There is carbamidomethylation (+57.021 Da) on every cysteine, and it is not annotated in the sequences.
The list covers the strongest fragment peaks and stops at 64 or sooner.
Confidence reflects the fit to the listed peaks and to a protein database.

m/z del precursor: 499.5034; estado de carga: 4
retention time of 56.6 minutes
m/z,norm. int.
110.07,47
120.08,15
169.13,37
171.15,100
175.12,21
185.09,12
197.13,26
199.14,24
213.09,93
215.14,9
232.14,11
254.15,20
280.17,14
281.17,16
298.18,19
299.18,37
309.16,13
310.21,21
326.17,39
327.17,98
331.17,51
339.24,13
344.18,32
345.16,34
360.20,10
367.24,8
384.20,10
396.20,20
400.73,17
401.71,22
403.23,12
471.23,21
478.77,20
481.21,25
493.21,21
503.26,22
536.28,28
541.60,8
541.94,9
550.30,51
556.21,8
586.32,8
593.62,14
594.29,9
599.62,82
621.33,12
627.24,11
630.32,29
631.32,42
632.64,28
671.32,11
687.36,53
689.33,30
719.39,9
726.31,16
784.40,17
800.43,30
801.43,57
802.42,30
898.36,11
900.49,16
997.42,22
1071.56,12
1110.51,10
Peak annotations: y1 (175.12) | y3 (403.23) | y4 (550.30) | y5 (687.36) | y5^2 (344.18) | y6 (800.43) | y6^2 (400.73) | y8^2 (478.77) | y9 (1071.56) | y9^2 (536.28) | y11^2 (621.33) | y13^3 (503.26) | y14^3 (541.60) | y16^3 (599.62) | y17^3 (632.64) | b2 (199.14) | a2 (171.15) | immonium H (110.07) | immonium F (120.08) | y14^3 13C (541.94)
Sequence: VVSSDHEAVN(+0.98)GVLHFIDR
How sure: confident
Lower-ranked matches: none close
PTMs: deamidation on N10
Precursor error: -0.6 ppm
Explained intensity: 37%
Bonds covered: 12 of 17
Source protein: Stabilin 1 (Stab1, D3ZWH1)
Taxon: Rattus norvegicus

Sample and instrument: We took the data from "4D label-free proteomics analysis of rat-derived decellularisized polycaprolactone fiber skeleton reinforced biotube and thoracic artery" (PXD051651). Sampled organism(s): Rattus norvegicus. Sample details: material: decellularized polycaprolactone fiber reinforced biotube. The protease here was trypsin. How were the spectra acquired? On Orbitrap Fusion, using HCD.